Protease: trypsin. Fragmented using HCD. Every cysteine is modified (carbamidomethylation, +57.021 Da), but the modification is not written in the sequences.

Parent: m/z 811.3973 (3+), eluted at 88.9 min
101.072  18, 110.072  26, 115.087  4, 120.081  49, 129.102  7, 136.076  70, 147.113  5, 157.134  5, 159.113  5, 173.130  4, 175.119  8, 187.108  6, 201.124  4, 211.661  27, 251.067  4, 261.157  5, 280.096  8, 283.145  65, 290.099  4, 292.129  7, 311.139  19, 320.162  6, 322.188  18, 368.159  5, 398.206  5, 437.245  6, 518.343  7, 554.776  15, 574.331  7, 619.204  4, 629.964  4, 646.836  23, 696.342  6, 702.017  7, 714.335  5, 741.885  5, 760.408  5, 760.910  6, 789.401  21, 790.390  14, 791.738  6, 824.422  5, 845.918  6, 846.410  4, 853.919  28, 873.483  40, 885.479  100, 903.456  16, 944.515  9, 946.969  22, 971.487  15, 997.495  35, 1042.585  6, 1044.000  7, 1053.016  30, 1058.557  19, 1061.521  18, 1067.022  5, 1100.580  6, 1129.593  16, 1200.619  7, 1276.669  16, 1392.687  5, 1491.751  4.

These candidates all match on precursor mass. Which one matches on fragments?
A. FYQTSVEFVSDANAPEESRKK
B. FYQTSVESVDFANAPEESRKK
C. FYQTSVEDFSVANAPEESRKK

B, namely FYQTSVESVDFANAPEESRKK. In terms of matched b and y ions, the counts are 14 for A, 16 for B and 14 for C.

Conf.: 99%
Assigned peaks: 101.072 (imm Q) | 120.081 (imm F) | 129.102 (y_1-H2O) | 136.076 (imm Y) | 147.113 (y_1) | 159.113 (internal SV-CO) | 187.108 (internal SV) | 283.145 (a_2) | 292.129 (internal YQ) | 311.139 (b_2) | 437.245 (y_7 2+) | 518.343 (y_4) | 696.342 (y_12 2+) | 789.401 (y_14 2+) | 853.919 (y_15 2+) | 873.483 (y_7) | 903.456 (y_16 2+) | 944.515 (y_8) | 946.969 (y_17 2+) | 997.495 (y_18 2+) | 1053.016 (y_19-NH3 2+) | 1058.557 (y_9) | 1061.521 (y_19 2+) | 1129.593 (y_10) | 1276.669 (y_11)